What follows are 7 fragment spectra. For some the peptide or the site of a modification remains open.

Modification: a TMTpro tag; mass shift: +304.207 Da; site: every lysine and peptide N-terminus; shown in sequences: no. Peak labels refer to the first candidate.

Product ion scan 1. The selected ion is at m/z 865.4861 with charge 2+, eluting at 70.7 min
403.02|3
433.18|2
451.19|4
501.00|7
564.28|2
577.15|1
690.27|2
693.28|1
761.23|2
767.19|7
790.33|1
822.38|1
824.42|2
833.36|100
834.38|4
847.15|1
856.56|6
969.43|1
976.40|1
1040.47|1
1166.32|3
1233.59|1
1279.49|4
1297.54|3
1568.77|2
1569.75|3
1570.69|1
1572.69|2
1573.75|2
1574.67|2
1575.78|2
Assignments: 451.19 is y1; 564.28 is y2; 693.28 is y3; 822.38 is y4; 1297.54 is y9; 577.15 is b3; 690.27 is b4; 761.23 is b5; 1166.32 is b8; 1279.49 is b9; 856.56 is precursor-H2O 2+
Peptide: QGSLAM(ox)EELK
Probability: 90%
Mods: oxidation on M6
Error: -0.0 ppm
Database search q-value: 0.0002
Observed mass: 1728.958 Da
Order not shown by the fragments: G2-S3

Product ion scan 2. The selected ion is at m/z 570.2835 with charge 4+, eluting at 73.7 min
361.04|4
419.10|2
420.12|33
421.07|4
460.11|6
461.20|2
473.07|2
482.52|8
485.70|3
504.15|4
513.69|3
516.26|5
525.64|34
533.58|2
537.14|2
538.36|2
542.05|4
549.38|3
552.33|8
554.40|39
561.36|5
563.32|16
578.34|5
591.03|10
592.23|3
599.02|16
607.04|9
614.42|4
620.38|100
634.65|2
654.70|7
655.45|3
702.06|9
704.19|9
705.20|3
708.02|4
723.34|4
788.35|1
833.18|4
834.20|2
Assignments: 361.04 is y3; 460.11 is y4; 591.03 is y5; 704.19 is y6; 833.18 is y7; 485.70 is y8 2+; 620.38 is y15 3+; 420.12 is b1; 654.70 is b8 2+; 482.52 is b9 3+; 525.64 is b10 3+; 563.32 is b11 3+; 702.06 is b15 3+; 607.04 is y10 2+ or b12 3+; 421.07 is b1 13C; 461.20 is y4 13C; 592.23 is y5 13C; 834.20 is y7 13C
Peptide: DM(ox)RDEVLEHELMVADR
Probability: 98%
Mods: oxidation on M2
Error: -0.2 ppm
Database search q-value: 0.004
Observed mass: 2277.105 Da
Order not shown by the fragments: M2-E8, A14-D15

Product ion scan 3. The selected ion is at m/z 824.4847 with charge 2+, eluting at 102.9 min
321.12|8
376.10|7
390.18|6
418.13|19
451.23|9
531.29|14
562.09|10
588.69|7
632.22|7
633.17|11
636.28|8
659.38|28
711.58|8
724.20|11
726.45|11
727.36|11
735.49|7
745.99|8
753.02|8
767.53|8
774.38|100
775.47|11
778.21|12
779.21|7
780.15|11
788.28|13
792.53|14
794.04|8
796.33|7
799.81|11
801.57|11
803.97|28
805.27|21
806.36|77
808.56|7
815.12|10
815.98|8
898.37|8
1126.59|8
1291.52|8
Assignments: 451.23 is y1; 376.10 is y4 2+; 418.13 is b1; 636.28 is b3; 898.37 is b5; 1126.59 is b7; 390.18 is a1
Peptide: IFAFDLDAK
Probability: 90%
Mods: only the fixed ones
Error: +1.2 ppm
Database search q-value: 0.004
Observed mass: 1646.955 Da
Order not shown by the fragments: F2-A3, F4-D5, L6-D7

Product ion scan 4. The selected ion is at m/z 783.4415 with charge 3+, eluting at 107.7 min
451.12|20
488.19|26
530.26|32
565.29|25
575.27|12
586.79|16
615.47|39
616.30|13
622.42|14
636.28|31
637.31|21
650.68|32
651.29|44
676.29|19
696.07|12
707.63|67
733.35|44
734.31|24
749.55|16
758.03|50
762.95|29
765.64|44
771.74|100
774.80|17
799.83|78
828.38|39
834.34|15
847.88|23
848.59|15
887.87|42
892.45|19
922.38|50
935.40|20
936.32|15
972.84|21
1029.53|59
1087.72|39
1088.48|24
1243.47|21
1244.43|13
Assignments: 488.19 is y4; 575.27 is y5; 676.29 is y6; 733.35 is y7; 834.34 is y8; 935.40 is y9; 586.79 is b8 2+; 651.29 is b10 2+; 707.63 is b11 2+; 758.03 is b12 2+; 887.87 is b15 2+; 1087.72 is b19 2+; 734.31 is y7 13C; 936.32 is y9 13C
Peptide: LPTPMQSLGAITTGTSTIVR
Probability: 90%
Mods: only the fixed ones
Error: -3.4 ppm
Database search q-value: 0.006
Observed mass: 2347.303 Da
Order not shown by the fragments: L1-L8, G9-A10, T17-V19

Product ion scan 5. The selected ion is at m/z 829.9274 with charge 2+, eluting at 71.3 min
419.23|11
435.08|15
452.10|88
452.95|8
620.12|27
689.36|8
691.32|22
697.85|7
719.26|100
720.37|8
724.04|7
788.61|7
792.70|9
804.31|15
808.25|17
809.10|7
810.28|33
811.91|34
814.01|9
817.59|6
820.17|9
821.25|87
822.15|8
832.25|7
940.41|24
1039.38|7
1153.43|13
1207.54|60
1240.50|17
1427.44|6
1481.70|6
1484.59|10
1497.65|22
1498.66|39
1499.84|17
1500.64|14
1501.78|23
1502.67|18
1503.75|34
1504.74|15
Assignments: 452.10 is y3; 940.41 is y7; 1039.38 is y8; 1153.43 is y9; 1240.50 is y10; 419.23 is b1; 620.12 is b3; 719.26 is b4; 832.25 is b5; 1207.54 is b8; 1484.59 is b10; 435.08 is y3-NH3; 691.32 is a4; 821.25 is precursor-H2O 2+; 452.95 is y3 13C; 720.37 is b4 13C
Peptide: NSNVIPYDYNR
Probability: 99%
Mods: only the fixed ones
Error: +1.1 ppm
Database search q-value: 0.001
Observed mass: 1657.840 Da
Order not shown by the fragments: P6-D8, Y9-N10

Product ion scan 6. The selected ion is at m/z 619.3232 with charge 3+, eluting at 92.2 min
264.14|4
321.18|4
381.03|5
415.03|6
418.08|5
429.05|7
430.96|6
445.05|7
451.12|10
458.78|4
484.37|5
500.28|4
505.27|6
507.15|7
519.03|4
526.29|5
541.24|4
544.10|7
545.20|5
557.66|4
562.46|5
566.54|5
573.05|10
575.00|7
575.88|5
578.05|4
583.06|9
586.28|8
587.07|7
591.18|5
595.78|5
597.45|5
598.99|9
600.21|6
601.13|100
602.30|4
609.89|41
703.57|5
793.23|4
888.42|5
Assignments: 888.42 is b6; 586.28 is b3-NH3
Peptide: NSPDLGPIGGPPNGM(ox)L
Probability: 60%
Observed mass: 1854.948 Da

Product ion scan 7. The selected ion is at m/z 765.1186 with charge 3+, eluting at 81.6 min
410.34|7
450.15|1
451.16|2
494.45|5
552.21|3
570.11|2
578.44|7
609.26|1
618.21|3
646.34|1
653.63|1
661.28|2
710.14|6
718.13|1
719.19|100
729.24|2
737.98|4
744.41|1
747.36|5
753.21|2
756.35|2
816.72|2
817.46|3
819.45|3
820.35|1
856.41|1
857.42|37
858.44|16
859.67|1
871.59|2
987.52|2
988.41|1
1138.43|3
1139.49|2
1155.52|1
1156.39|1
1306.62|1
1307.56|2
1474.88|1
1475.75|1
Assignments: 451.16 is y1; 552.21 is y2; 819.45 is y5; 410.34 is y5 2+; 987.52 is y7; 494.45 is y7 2+; 578.44 is y9 2+; 719.19 is y12 2+; 817.46 is y14 2+; 661.28 is b4; 857.42 is b6; 1138.43 is b9; 618.21 is b10 2+; 1306.62 is b11; 737.98 is b13 2+; 871.59 is b16 2+; 820.35 is y5 13C; 858.44 is b6 13C; 988.41 is y7 13C; 1139.49 is b9 13C
Peptide: APSTPVPPSPAPAPGLTK
Probability: 90%
Mods: only the fixed ones
Error: +0.0 ppm
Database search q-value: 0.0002
Observed mass: 2292.334 Da
Order not shown by the fragments: A1-T4, P5-V6, P7-S9, P12-A13, P14-L16

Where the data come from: Biological source: Homo sapiens. Conditions of this sample: strain: THP-1; material: cells, anti-FLAG immunoprecipitate; treatment: anti-FLAG pull-down; mixed bait: parental, FLAG-KANSL2, FLAG-KANSL3, FLAG-KAT8. The proteins were cleaved with trypsin. Instrument = Orbitrap Fusion Lumos; fragmentation = CID. Fragment tolerance: 0.5 m/z.